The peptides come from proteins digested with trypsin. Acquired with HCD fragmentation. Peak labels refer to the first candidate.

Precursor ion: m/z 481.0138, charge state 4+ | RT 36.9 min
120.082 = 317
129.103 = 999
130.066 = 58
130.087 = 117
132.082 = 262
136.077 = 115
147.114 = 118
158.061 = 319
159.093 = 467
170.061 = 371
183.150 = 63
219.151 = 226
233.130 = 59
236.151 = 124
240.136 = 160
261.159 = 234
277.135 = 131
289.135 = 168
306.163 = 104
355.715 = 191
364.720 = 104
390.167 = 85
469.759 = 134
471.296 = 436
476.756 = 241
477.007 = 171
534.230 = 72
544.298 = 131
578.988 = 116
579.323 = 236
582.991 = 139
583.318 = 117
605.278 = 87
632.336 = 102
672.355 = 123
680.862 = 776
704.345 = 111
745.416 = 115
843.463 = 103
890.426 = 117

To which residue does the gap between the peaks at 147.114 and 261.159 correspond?
The gap is 114.045, which matches asparagine (N), residue mass 114.043.

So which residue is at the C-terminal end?
The residue is lysine (K).

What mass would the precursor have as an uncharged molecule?
1920.026 Da, the result of (m/z minus 1.00728) times 4.

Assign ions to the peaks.
y_1 +K at 147.114; y_2 +N at 261.159; y_4 +PI at 471.296; y_4++ at 236.151; y_6++ +EK at 364.720; y_7 +D at 843.463; y_10++ +YEK at 632.336; y_11++ +P at 680.862; y_14+++ +FVK at 578.988; y_1-H2O at 129.103; y_1-NH3 at 130.087; y_6-H2O++ at 355.715; y_11-NH3++ at 672.355; b_4-NH3 at 544.298; a_2 at 306.163; precursor-NH3++++ at 476.756; internal PYE at 390.167; imm. F at 120.082; imm. Y at 136.077; imm. W at 159.093; precursor-NH3++++ 13C at 477.007; y_14+++ 13C at 579.323

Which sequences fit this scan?
WFVKPYEKDEKPINK, probability 0.99